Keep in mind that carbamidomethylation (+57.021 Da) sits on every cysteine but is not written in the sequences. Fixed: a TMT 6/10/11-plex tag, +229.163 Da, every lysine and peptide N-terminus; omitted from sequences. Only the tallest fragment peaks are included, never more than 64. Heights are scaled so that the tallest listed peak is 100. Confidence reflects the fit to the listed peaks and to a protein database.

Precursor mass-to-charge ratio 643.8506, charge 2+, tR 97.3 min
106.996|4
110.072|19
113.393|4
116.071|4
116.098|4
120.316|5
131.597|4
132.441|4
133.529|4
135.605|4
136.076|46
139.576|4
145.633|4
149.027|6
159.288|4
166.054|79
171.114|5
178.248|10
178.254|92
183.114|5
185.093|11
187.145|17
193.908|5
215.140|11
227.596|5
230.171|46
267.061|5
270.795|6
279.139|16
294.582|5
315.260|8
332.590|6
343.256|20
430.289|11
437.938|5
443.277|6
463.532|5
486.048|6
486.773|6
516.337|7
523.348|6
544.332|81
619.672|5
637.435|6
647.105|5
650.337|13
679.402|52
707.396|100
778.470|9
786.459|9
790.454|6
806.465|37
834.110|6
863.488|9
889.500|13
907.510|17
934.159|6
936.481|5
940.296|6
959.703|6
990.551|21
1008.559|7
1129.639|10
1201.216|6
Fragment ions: 166.05 (y1 +M(ox)); 279.14 (y2 +L); 343.26 (b1 +L); 430.29 (b2 +S); 544.33 (b3 +N); 707.40 (b4 +Y); 806.47 (b5 +V); 907.51 (b6 +T); 1008.56 (b7 +T); 215.14 (y2-CH4SO); 889.50 (b6-H2O); 990.55 (b7-H2O); 315.26 (a1); 516.34 (a3); 679.40 (a4); 778.47 (a5); 136.08 (imm(Y)); 230.17 (cleaved tag)
Match: LSNYVTTLM(ox)
Estimated confidence: 99%
Species: Desulfitobacterium hafniense | Observed mass: 1285.687 Da | Order taken from the database: none

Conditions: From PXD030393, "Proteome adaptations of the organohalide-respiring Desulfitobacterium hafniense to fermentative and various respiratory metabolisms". The sample was taken from Desulfitobacterium hafniense DCB-2. Sample conditions: strain: DCB-2; material: cells; extract: OFF-Gel peptide fraction; fraction: 04. Protein cleavage by trypsin. Recorded with HCD fragmentation (instrument: Orbitrap Fusion Lumos).